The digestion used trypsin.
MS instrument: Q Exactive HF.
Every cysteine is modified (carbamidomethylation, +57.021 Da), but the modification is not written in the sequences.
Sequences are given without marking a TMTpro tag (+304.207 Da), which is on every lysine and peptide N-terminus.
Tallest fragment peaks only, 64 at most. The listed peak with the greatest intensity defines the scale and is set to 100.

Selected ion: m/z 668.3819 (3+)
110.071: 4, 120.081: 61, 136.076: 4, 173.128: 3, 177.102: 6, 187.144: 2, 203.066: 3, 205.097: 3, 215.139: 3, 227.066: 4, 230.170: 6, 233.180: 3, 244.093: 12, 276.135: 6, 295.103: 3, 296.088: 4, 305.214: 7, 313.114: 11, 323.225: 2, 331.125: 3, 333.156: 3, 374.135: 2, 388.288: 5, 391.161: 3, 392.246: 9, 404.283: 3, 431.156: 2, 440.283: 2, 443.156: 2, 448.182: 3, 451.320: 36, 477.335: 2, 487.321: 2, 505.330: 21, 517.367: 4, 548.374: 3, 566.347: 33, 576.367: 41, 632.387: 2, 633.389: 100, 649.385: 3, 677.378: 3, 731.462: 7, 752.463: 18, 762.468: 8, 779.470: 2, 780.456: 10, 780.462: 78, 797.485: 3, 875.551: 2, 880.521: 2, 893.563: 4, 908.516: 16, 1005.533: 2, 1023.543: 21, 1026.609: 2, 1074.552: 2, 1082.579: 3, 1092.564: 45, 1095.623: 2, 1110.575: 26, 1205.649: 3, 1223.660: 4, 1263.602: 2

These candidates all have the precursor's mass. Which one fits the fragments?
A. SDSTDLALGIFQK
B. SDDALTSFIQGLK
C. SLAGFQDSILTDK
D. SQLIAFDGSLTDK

The answer is C, SLAGFQDSILTDK.

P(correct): 99%
Fragment annotation:
120.08  imm F
177.10  GF-CO internal
187.14  LT-CO internal
203.07  DS internal
205.10  GF internal
215.14  LT internal
244.09  QD internal
276.14  FQ internal
305.21  cleaved tag
313.11  QDS-H2O internal
331.13  QDS internal
333.16  GFQ internal
391.16  FQD internal
392.25  b1
448.18  GFQD internal
451.32  y1
477.34  a2
487.32  b2-H2O
505.33  b2
548.37  a3
566.35  y2
576.37  b3
633.39  b4
649.39  y3-H2O
752.46  a5
762.47  y4-H2O
780.46  b5
875.55  y5-H2O
880.52  a6
893.56  y5
908.52  b6
1005.53  b7-H2O
1023.54  b7
1082.58  a8
1092.56  b8-H2O
1095.62  y7
1110.58  b8
1205.65  b9-H2O
1223.66  b9